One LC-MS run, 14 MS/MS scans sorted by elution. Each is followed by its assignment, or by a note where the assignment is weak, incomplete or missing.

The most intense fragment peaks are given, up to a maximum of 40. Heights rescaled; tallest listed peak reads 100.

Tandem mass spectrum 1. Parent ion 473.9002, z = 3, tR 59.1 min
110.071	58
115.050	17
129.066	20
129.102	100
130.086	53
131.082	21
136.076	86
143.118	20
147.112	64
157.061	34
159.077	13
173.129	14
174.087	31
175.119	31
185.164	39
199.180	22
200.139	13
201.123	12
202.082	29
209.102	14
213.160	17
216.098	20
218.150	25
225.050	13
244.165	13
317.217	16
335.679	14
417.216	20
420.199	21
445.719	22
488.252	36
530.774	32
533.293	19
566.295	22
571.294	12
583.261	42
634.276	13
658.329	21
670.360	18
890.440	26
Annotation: 175.119 [y1], 417.216 [y4], 488.252 [y5], 209.102 [b2], 420.199 [b5], 583.261 [b6], 571.294 [y6-CH4SO], 658.329 [y7-CH4SO], 110.071 [imm. H], 136.076 [imm. Y]
Candidates:
1. HAGPGYLSM[+15.9949]ANAGR as its M+2 isotope, 0.60
2. anything else, 0.40
Precursor neutral mass: 1418.679 Da (M+2 peak)

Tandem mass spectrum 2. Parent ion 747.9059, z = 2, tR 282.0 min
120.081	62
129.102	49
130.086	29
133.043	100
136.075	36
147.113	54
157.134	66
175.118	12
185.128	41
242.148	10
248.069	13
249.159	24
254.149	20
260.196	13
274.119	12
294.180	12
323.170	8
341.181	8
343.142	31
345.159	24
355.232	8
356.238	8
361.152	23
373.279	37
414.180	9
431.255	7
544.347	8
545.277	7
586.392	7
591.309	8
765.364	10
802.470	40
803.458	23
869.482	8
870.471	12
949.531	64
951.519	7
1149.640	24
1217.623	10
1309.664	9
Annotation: 147.113 [y1], 260.196 [y2], 373.279 [y3], 586.392 [y5], 802.470 [y7], 949.531 [y8], 1149.640 [y10], 1309.664 [y11], 185.128 [b2], 345.159 [b3], 545.277 [b5], 129.102 [y1-H2O], 130.086 [y1-NH3], 414.180 [b4-H2O], 157.134 [a2], 248.069 [int(C[+57.0215]S)], 274.119 [int(LC[+57.0215])], 343.142 [int(LC[+57.0215]S-H2O)], 361.152 [int(LC[+57.0215]S)], 120.081 [imm. F], 133.043 [imm. C(cam)]
Candidates:
1. ALC[+57.0215]SLFSENVLLK as its M+1 isotope, 0.99
Molecular formula: C67H112N16O20S
Calculated mass: 1492.7960 Da
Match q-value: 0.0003
Precursor neutral mass: 1493.797 Da (M+1 peak)

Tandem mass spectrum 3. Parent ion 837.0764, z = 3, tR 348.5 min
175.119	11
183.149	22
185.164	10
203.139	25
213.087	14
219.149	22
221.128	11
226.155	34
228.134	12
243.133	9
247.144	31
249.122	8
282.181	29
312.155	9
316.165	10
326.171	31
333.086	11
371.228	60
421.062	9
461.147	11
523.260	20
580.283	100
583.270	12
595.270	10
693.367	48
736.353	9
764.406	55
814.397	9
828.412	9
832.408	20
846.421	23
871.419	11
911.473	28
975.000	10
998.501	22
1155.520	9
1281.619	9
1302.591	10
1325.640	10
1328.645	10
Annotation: 175.119 [y1], 523.260 [y5], 580.283 [y6], 693.367 [y7], 764.406 [y8], 911.473 [y9], 998.501 [y10], 1281.619 [y13], 832.408 [y17 2+], 243.133 [b2], 846.421 [b8], 326.171 [b3-H2O], 828.412 [b8-H2O], 213.087 [int(PD)], 228.134 [int(NL)], 595.270 [int(PIDGPD)]
Candidates:
1. LETSTSNLPIDGPDASFALGSFGGR, 0.90
Molecular formula: C109H169N29O39
Calculated mass: 2508.2132 Da
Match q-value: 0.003
Precursor neutral mass: 2508.207 Da

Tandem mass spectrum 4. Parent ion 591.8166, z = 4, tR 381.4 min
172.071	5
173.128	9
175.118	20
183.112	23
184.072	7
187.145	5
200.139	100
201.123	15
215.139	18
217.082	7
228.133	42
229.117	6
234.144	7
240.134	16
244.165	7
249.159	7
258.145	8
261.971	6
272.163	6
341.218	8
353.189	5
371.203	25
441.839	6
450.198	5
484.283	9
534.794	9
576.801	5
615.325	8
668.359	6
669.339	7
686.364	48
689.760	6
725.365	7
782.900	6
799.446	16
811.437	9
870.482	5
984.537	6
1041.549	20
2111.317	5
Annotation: 234.144 [y2], 371.203 [y3], 484.283 [y4], 615.325 [y5], 686.364 [y6], 799.446 [y7], 870.482 [y8], 1041.549 [y10], 228.133 [b2], 341.218 [b3], 782.900 [b15 2+], 353.189 [y3-H2O], 668.359 [y6-H2O], 669.339 [y6-NH3], 200.139 [a2], 172.071 [int(GN)], 201.123 [int(EV-CO)], 217.082 [int(SE)], 229.117 [int(EV)], 240.134 [int(EK-H2O)], 258.145 [int(EK)]
Candidates:
1. NLLEKPSPSEVQGNALAMIHSK as its M+1 isotope, 0.99
Molecular formula: C102H171N29O33S
Calculated mass: 2362.2315 Da
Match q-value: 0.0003
Precursor neutral mass: 2363.237 Da (M+1 peak)

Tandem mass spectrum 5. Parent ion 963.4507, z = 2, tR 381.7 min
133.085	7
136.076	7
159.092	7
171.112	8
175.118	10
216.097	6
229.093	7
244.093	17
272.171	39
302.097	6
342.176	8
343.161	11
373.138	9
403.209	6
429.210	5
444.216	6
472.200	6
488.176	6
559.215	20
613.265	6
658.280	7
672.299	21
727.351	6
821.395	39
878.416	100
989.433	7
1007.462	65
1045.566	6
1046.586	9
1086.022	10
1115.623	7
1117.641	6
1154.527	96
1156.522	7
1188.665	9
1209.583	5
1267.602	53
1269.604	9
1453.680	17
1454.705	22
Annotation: 175.118 [y1], 272.171 [y2], 403.209 [y3], 821.395 [y7], 878.416 [y8], 1007.462 [y9], 1154.527 [y10], 1267.602 [y11], 1453.680 [y12], 727.351 [y12 2+], 171.112 [b2], 343.161 [b4], 472.200 [b5], 658.280 [b6], 989.433 [y9-H2O], 244.093 [int(AGD)], 302.097 [int(GDE)], 429.210 [int(EWL)], 488.176 [int(GDEW)], 136.076 [imm. Y], 159.092 [imm. W]
Candidates:
1. VAGDEWLFEGPGTYMPR as its M+1 isotope, 0.99
Molecular formula: C88H125N21O26S
Calculated mass: 1923.8825 Da
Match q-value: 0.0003
Precursor neutral mass: 1924.887 Da (M+1 peak)

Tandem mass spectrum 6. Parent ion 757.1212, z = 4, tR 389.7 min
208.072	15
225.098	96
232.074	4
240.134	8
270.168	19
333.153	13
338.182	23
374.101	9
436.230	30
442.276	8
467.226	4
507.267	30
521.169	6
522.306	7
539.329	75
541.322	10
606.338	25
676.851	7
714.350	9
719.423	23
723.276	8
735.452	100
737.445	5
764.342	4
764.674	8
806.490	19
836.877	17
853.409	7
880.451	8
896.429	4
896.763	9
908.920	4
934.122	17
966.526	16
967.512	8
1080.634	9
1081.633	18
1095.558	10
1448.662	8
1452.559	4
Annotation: 442.276 [y4], 539.329 [y5], 270.168 [y5 2+], 735.452 [y7], 806.490 [y8], 966.526 [y9], 1095.558 [y10], 676.851 [y12 2+], 853.409 [y22 3+], 896.429 [y23 3+], 934.122 [y24 3+], 225.098 [b2], 338.182 [b3], 467.226 [b4], 836.877 [b14 2+], 522.306 [y5-NH3], 232.074 [int(C[+57.0215]A)], 896.763 [y23 3+ M+1]
Candidates:
1. SHLEYRPVIDDTMDEKEC[+57.0215]APVPPAVR as its M+1 isotope, 0.90
Molecular formula: C130H206N36O43S2
Calculated mass: 3023.4481 Da
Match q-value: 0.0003
Precursor neutral mass: 3024.456 Da (M+1 peak)

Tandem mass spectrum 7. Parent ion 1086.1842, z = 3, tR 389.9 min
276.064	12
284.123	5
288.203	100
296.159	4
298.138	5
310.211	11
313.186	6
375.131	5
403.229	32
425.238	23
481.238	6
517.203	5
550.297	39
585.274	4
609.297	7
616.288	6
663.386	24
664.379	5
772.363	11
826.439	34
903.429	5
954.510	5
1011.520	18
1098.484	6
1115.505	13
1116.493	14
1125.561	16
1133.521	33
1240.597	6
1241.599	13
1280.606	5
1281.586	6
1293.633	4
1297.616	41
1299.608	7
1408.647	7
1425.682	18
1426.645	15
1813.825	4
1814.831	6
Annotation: 288.203 [y2], 403.229 [y3], 550.297 [y4], 663.386 [y5], 826.439 [y6], 954.510 [y7], 1011.520 [y8], 1125.561 [y9], 1240.597 [y10], 1297.616 [y11], 1425.682 [y12], 1813.825 [y15], 313.186 [b3], 903.429 [b8], 1133.521 [b10], 1280.606 [y11-NH3], 1408.647 [y12-NH3], 296.159 [b3-NH3], 481.238 [b5-NH3], 609.297 [b6-NH3], 772.363 [b7-NH3], 1115.505 [b10-H2O], 1116.493 [b10-NH3], 276.064 [int(DC[+57.0215])], 310.211 [int(PIV)], 375.131 [int(VDC[+57.0215])], 425.238 [int(PIVD)], 517.203 [int(DC[+57.0215]LQ)], 1241.599 [y10 M+1], 1814.831 [y15 M+1]
Candidates:
1. QAIGQQYNTEPIVDC[+57.0215]LQGDNGQYLFDIR as its M+1 isotope, 0.99
Molecular formula: C141H215N39O48S
Calculated mass: 3254.5302 Da
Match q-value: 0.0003
Precursor neutral mass: 3255.531 Da (M+1 peak)

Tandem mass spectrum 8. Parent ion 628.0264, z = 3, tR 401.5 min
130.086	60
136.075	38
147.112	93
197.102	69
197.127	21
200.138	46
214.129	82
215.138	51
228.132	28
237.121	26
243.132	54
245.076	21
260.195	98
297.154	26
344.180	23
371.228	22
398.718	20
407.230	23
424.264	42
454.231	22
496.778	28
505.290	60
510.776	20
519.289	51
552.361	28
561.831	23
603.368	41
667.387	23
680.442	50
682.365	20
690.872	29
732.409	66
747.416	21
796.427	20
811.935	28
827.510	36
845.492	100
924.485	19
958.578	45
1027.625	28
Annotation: 147.112 [y1], 260.195 [y2], 603.368 [y5], 732.409 [y6], 845.492 [y7], 958.578 [y8], 214.129 [b2], 424.264 [b4], 552.361 [b5], 667.387 [b6], 796.427 [b7], 398.718 [b7 2+], 924.485 [b8], 519.289 [b9 2+], 690.872 [b12 2+], 747.416 [b13 2+], 811.935 [b14 2+], 130.086 [y1-NH3], 371.228 [y3-H2O], 197.102 [b2-NH3], 454.231 [b8-NH3 2+], 510.776 [b9-NH3 2+], 682.365 [b12-NH3 2+], 197.127 [int(TL-H2O)], 215.138 [int(TL)], 243.132 [int(LE)], 245.076 [int(DE)], 344.180 [int(LET)]
Candidates:
1. GRPLKDEQLLETLEIK, 0.99
Molecular formula: C83H144N22O27
Calculated mass: 1881.0571 Da
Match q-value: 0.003
Precursor neutral mass: 1881.057 Da

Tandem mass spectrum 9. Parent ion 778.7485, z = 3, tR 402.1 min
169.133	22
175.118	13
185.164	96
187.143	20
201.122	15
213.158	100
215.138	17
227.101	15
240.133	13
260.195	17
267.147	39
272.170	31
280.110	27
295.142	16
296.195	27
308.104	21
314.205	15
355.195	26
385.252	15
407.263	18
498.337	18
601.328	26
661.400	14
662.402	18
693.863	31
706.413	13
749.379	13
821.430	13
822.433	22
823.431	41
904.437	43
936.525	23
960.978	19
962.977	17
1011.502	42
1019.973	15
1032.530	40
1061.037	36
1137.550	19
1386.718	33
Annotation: 260.195 [y2], 407.263 [y3], 706.413 [y6], 821.430 [y7], 1032.530 [y9], 1386.718 [y12], 693.863 [y12 2+], 904.437 [y15 2+], 960.978 [y16 2+], 1011.502 [y17 2+], 1061.037 [y18 2+], 213.158 [b2], 749.379 [y13-H2O 2+], 185.164 [a2], 187.143 [int(TL-CO)], 201.122 [int(VT)], 215.138 [int(TL)], 227.101 [int(EP)], 296.195 [int(LVT-H2O)], 314.205 [int(LVT)], 355.195 [int(PEK)], 822.433 [y7 M+1]
Candidates:
1. VLVTLYEEPEKPNDALDFLK as its M+1 isotope, 0.99
Molecular formula: C108H169N23O34
Calculated mass: 2332.2202 Da
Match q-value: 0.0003
Precursor neutral mass: 2333.224 Da (M+1 peak)

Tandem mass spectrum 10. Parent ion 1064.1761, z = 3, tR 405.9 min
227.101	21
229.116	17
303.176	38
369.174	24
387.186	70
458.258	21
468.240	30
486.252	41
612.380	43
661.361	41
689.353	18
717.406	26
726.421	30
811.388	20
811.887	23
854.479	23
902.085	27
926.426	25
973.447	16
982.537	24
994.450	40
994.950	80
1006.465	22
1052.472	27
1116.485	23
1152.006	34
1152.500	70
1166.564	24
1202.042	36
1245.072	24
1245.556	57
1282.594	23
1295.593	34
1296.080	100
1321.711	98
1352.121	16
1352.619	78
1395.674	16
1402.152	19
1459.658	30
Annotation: 303.176 [y2], 612.380 [y5], 726.421 [y6], 854.479 [y7], 982.537 [y8], 1321.711 [y11], 661.361 [y11 2+], 468.240 [int(PELQ)]
Candidates:
1. MDLDNSGSLSVDEFMNLPELQQNPLVQR as its M+1 isotope, 0.45
2. MDLDN[+0.9840]SGSLSVDEFMNLPELQQNPLVQR, 0.10
3. MDLDNSGSLSVDEFMN[+0.9840]LPELQQNPLVQR, 0.05
4. anything else, 0.40
A deamidated peptide is hard to tell from a heavier isotope of the unmodified one.
Precursor neutral mass: 3189.506 Da (M+1 peak)

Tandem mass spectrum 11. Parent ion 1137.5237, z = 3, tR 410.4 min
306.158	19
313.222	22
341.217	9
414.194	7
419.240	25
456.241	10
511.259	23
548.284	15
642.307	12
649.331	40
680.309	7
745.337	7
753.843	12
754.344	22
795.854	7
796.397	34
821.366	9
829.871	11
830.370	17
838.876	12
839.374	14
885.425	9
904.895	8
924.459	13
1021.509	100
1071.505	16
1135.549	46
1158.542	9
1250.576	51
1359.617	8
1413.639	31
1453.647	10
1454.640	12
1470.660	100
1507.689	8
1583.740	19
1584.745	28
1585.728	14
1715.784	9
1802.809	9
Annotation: 306.158 [y2], 419.240 [y3], 548.284 [y4], 649.331 [y5], 796.397 [y6], 924.459 [y7], 1021.509 [y8], 511.259 [y8 2+], 1135.549 [y9], 1250.576 [y10], 1413.639 [y11], 1470.660 [y12], 1583.740 [y13], 341.217 [b4], 456.241 [b5], 642.307 [b7], 885.425 [b9], 1071.505 [b10], 1158.542 [b11], 1359.617 [b13], 680.309 [b13 2+], 753.843 [b14 2+], 795.854 [b15-NH3 2+], 838.876 [b16-H2O 2+], 839.374 [b16-NH3 2+], 904.895 [b17-NH3 2+], 313.222 [a4], 754.344 [b14 2+ M+1], 1584.745 [y13 M+1]
Candidates:
1. VGAIDADKDWSSNFTSMLGYDNPQFTELMR as its M+2 isotope, 0.99
Molecular formula: C149H222N38O50S2
Calculated mass: 3407.5438 Da
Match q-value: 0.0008
Precursor neutral mass: 3409.549 Da (M+2 peak)

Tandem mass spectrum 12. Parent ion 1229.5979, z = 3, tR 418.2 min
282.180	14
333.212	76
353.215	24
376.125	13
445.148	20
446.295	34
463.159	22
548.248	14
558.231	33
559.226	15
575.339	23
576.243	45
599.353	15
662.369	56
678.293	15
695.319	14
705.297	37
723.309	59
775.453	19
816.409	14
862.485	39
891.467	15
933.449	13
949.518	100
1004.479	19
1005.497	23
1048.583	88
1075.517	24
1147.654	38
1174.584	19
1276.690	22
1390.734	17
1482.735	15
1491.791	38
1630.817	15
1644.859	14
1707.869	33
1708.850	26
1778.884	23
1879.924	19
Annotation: 333.212 [y3], 446.295 [y4], 575.339 [y5], 662.369 [y6], 775.453 [y7], 862.485 [y8], 949.518 [y9], 1048.583 [y10], 1147.654 [y11], 1276.690 [y12], 1390.734 [y13], 1491.791 [y14], 1707.869 [y16], 1778.884 [y17], 1879.924 [y18], 1482.735 [y28 2+], 463.159 [b4], 576.243 [b5], 723.309 [b6], 933.449 [b8], 1004.479 [b9], 1075.517 [b10], 1174.584 [b11], 445.148 [b4-H2O], 558.231 [b5-H2O], 705.297 [b6-H2O], 548.248 [a5], 695.319 [a6], 282.180 [int(PLA)], 353.215 [int(PLAA)], 376.125 [int(C[+57.0215]SQ)], 599.353 [int(PLAAVF)]
Candidates:
1. SC[+57.0215]SQLFPLAAVFQDN[+0.9840]QTASETNEVVSSLSELSVK, 0.50
2. SC[+57.0215]SQLFPLAAVFQ[+0.9840]DNQTASETNEVVSSLSELSVK, 0.15
3. SC[+57.0215]SQLFPLAAVFQDNQTASETNEVVSSLSELSVK as its M+1 isotope, 0.10
4. SC[+57.0215]SQLFPLAAVFQDNQ[+0.9840]TASETNEVVSSLSELSVK, 0.10
A deamidated peptide is hard to tell from a heavier isotope of the unmodified one.
Precursor neutral mass: 3685.772 Da

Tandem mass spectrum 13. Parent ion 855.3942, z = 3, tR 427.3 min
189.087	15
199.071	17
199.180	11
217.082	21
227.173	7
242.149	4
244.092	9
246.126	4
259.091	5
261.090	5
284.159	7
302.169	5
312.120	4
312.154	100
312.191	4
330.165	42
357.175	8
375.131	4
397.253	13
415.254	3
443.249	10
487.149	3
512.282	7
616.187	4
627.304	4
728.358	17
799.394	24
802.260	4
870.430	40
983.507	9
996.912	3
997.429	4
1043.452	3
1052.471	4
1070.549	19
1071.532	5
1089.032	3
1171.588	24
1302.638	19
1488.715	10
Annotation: 397.253 [y3], 512.282 [y4], 627.304 [y5], 728.358 [y6], 799.394 [y7], 870.430 [y8], 983.507 [y9], 1070.549 [y10], 1171.588 [y11], 1302.638 [y12], 1488.715 [y13], 217.082 [b2], 330.165 [b3], 443.249 [b4], 199.071 [b2-H2O], 312.154 [b3-H2O], 189.087 [a2], 302.169 [a3], 415.254 [a4], 199.180 [int(LI-CO)], 227.173 [int(LI)], 242.149 [int(IQ)], 244.092 [int(QD)], 259.091 [int(EE)], 261.090 [int(ME)], 357.175 [int(IQD)], 375.131 [int(QDM)]
Candidates:
1. DTLIQDMEEWMTSIAATDDHLK as its M+1 isotope, 0.99
Molecular formula: C109H171N27O40S2
Calculated mass: 2562.1618 Da
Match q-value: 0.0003
Precursor neutral mass: 2563.161 Da (M+1 peak)

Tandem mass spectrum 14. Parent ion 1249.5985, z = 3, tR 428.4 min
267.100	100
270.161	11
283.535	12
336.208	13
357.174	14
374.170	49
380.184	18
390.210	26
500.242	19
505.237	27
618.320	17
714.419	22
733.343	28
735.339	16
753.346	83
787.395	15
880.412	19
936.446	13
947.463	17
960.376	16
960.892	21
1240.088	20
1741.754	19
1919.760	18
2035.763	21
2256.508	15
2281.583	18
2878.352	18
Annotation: 390.210 [y3], 505.237 [y4], 618.320 [y5], 733.343 [y6], 1919.760 [y17], 960.376 [y17 2+], 714.419 [b6]
Candidates:
1. QLPYLVSNLIEILDVDPDDEEEDGSNVDLDSQR as its M+2 isotope, 0.55
2. anything else, 0.45
Precursor neutral mass: 3745.774 Da (M+2 peak)

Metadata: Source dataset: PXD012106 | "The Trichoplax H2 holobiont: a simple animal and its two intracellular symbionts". The biological source of the sample is Trichoplax sp. H2. Conditions of this sample: material: whole animals. Proteolytic enzyme: trypsin. Setup: Q Exactive, HCD.